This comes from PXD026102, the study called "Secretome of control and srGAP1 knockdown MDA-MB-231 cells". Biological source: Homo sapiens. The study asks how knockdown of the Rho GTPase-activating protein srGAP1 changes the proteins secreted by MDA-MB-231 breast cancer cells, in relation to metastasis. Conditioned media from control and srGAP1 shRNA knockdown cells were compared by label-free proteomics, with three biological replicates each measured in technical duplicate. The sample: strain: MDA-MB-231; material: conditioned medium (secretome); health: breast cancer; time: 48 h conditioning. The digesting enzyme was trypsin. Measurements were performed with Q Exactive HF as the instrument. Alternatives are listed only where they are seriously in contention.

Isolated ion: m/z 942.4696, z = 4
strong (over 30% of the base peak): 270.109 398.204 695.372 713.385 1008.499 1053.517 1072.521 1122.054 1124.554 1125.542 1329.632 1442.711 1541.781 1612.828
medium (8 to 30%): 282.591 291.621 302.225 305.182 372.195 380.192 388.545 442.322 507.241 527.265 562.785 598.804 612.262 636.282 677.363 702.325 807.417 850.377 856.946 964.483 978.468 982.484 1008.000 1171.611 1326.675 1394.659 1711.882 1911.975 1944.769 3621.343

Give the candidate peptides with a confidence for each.
TGPAATTLPDGAAAESLVESSEVAVIGFFKDVESDSAK
Confidence: firm, 99%

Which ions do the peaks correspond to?
270.109 int. PDG
305.182 y3
380.192 b5-H2O
398.204 b5
507.241 y5
636.282 y6
695.372 b8-H2O
713.385 b8
850.377 y8
964.483 y18^2
978.468 y9
982.484 b11
1008.000 y19^2
1008.499 y19^2 13C
1053.517 b12
1072.521 y20^2
1122.054 y21^2
1124.554 b13
1125.542 y10
1329.632 y12
1442.711 y13
1541.781 y14
1612.828 y15
1711.882 y16

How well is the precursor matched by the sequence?
The m/z should be 942.4691 in theory, so the error is +0.5 ppm.

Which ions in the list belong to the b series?
b5, b8, b11, b12 and b13.